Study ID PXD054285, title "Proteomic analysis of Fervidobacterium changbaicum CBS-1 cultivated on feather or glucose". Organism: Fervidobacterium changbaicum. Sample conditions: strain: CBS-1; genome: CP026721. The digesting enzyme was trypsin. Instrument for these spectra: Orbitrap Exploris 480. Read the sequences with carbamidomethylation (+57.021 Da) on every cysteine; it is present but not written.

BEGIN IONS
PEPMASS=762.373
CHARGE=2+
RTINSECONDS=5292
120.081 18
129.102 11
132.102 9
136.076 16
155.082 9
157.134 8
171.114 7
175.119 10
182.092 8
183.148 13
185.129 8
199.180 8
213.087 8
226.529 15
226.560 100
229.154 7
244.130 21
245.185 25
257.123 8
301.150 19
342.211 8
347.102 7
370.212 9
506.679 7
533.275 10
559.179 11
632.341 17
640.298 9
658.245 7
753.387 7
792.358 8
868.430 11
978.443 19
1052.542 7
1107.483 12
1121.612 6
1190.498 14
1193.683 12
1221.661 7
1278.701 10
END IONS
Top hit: LGAGAYVCGEETALL
Match confidence: 0.99
Modified residues: only the fixed ones
Calculated mass: 1522.7337 Da
Explained intensity: 25%
Bond coverage: 8 of 14
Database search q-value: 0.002
Species: Fervidobacterium changbaicum
Measured neutral mass: 1522.731 Da
Interpreted peaks:
* 132.102 = y1
* 136.076 = Y immonium
* 171.114 = b2
* 245.185 = y2
* 347.102 = internal-CGE
* 370.212 = b5
* 533.275 = b6
* 632.341 = b7
* 978.443 = b10
* 1107.483 = b11